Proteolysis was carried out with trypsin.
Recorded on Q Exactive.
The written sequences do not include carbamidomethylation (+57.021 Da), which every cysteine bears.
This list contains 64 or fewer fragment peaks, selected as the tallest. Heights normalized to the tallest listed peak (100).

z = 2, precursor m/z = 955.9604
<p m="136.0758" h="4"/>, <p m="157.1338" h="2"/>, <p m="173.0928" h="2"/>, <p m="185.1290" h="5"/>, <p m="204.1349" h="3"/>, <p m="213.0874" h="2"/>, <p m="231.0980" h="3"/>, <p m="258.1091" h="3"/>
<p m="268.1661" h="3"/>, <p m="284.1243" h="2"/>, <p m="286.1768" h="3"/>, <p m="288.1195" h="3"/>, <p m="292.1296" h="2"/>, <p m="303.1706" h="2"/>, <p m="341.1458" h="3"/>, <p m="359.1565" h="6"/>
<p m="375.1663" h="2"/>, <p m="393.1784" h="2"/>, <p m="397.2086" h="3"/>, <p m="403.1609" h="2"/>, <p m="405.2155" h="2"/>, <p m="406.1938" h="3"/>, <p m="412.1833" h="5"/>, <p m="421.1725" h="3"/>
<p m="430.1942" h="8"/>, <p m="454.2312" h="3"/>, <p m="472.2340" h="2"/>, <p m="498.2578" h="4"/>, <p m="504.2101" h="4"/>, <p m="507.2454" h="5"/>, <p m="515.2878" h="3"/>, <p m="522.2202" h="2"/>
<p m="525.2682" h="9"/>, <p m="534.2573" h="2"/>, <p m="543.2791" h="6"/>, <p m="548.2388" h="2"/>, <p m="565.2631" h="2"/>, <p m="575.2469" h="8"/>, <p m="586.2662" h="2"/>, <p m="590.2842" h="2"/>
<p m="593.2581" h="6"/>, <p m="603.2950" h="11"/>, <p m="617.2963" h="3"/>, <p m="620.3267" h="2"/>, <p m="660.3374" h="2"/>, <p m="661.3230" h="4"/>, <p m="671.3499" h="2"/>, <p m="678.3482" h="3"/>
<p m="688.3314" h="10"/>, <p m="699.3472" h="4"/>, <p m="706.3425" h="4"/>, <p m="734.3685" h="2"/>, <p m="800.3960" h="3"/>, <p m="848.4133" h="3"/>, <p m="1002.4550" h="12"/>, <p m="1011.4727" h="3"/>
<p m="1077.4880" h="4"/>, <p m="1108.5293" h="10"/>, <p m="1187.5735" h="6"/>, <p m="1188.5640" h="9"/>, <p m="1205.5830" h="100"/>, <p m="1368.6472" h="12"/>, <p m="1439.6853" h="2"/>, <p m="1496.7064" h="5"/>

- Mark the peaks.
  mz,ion
204.1349,y2
406.1938,y4
507.2454,y5
620.3267,y6
734.3685,y7
848.4133,y8
1011.4727,y9
1108.5293,y10
1205.5830,y11
603.2950,y11++
1368.6472,y12
1439.6853,y13
1496.7064,y14
185.1290,b2
286.1768,b3
543.2791,b6
706.3425,b7
1187.5735,y11-H2O
1188.5640,y11-NH3
268.1661,b3-H2O
397.2086,b4-H2O
454.2312,b5-H2O
525.2682,b6-H2O
688.3314,b7-H2O
157.1338,a2
515.2878,a6
678.3482,a7
173.0928,int. AT
213.0874,int. TE-H2O
231.0980,int. TE
258.1091,int. EGA
288.1195,int. TEG
292.1296,int. GAY
359.1565,int. ATEG
375.1663,int. PYN
421.1725,int. EGAY
586.2662,int. PPYNN
699.3472,int. PPYNNL
136.0758,Imm-Y

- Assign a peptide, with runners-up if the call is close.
  IATEGAYPPYNNLTSDGK (prob. 99%)

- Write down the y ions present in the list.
  y2, y4, y5, y6, y7, y8, y9, y10, y11, y12, y13 and y14.

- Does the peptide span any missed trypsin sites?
  None were missed.